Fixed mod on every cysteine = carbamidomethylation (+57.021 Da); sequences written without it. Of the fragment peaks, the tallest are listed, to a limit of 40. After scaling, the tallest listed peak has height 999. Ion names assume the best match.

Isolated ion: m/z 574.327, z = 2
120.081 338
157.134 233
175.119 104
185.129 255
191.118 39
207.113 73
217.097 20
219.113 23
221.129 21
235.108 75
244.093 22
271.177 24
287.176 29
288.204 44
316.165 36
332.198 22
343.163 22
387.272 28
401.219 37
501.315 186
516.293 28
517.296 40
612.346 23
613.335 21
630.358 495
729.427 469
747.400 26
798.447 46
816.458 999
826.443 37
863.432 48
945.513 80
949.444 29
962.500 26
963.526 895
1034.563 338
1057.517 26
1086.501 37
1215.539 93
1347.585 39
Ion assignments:
175.119	y1 +R
288.204	y2 +L
387.272	y3 +V
501.315	y4 +N
630.358	y5 +E
729.427	y6 +V
816.458	y7 +S
963.526	y8 +F
1034.563	y9 +A
185.129	b2 +LA
332.198	b3 +F
271.177	y2-NH3
612.346	y5-H2O
613.335	y5-NH3
798.447	y7-H2O
945.513	y8-H2O
401.219	b4-H2O
157.134	a2
191.118	int. AF-CO
207.113	int. FS-CO
217.097	int. FS-H2O
219.113	int. AF
235.108	int. FS
244.093	int. EN
343.163	int. VEN
120.081	imm F
Likeliest peptide: LAFSVENVLR
Assignment confidence: very strong
Elemental formula: C52H86N14O15
Calculated monoisotopic mass: 1146.6397 Da
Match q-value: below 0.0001
Protein: Armadillo repeat-containing domain-containing protein (g.29962, A0A1B6G3K0)

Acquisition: The sample: organism: Cuerna striata; material: spermatostyles (pooled from several males); extract: SDS-PAGE gel slice, in-gel tryptic digest; fraction: gel slice 3. The protease used was trypsin. The instrument was Orbitrap Fusion Lumos.